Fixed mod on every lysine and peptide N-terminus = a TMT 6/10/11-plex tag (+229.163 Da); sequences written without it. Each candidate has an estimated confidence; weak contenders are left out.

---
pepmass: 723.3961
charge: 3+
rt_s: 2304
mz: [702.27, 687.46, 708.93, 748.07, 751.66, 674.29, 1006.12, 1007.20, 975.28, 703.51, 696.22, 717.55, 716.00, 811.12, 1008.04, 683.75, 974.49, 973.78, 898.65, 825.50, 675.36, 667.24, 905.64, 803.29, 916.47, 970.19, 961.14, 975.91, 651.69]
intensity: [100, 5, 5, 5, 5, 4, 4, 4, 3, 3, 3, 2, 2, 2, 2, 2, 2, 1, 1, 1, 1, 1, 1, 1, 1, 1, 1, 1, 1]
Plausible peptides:
1. EVTDEIVKEFM[+15.9949]TPR | 90%
Mods: oxidation on M11 | Elemental formula: C90[13C]8H160N20[15N]2O30S | Precursor mass error: +3.0 ppm | From protein: Tryptophan--tRNA ligase, cytoplasmic (WARS1, P23381) | Taxon: Homo sapiens | Observed mass: 2167.166 Da
Annotation:
| m/z | ion |
|---|---|
| 748.07 | y10++ |
| 674.29 | b4 |
| 751.66 | b9++ |
| 717.55 | precursor-H2O+++ |
| 675.36 | b4 M+1 |

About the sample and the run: Organism of origin: Homo sapiens. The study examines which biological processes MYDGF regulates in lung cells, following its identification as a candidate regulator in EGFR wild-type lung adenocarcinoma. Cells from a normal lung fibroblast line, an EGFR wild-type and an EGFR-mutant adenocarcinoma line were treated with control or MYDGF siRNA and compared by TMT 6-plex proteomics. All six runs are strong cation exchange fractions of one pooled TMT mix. The digest was prepared with trypsin. Spectra were acquired by CID fragmentation; the instrument was Orbitrap Fusion Lumos. MS2 resolution: low (0.5 m/z tolerance).